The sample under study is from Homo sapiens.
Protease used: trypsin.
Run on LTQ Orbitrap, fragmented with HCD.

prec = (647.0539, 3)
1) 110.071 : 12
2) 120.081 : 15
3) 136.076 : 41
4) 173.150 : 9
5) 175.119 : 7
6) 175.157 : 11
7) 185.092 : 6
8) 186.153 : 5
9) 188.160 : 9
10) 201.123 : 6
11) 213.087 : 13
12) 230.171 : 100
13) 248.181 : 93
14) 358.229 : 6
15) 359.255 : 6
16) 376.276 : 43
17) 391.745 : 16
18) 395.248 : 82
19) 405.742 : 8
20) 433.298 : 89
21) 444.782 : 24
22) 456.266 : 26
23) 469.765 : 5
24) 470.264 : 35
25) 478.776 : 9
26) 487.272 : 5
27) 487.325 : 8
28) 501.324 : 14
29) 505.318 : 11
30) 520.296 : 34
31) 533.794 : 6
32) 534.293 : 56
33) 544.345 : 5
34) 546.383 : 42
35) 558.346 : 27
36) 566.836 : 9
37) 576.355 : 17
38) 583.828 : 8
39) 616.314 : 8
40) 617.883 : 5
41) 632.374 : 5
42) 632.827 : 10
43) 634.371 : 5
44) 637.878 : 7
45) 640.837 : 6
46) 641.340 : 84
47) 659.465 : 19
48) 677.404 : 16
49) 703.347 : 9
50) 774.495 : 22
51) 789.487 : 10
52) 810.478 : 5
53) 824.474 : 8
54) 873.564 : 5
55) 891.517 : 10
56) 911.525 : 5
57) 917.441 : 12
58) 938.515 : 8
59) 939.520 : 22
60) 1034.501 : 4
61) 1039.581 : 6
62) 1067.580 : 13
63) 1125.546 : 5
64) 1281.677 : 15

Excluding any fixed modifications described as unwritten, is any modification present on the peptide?
Yes, modified as follows: a TMT 6/10/11-plex tag on the N-terminus, a TMT 6/10/11-plex tag on K2 and a TMT 6/10/11-plex tag on K11.

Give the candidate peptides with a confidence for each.
1. (tmt)-SK(tmt)DVINFTAEK(tmt) (99%)

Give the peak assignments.
230.171 → cleaved tag
395.248 → b3++
376.276 → y1+
558.346 → b6++
444.782 → b4++
576.355 → y3+
677.404 → y4+
120.081 → F immonium
501.324 → b5++
505.318 → y2+
789.487 → b3+
566.836 → y8-H2O++
938.515 → y6+
824.474 → y5+
469.765 → y6++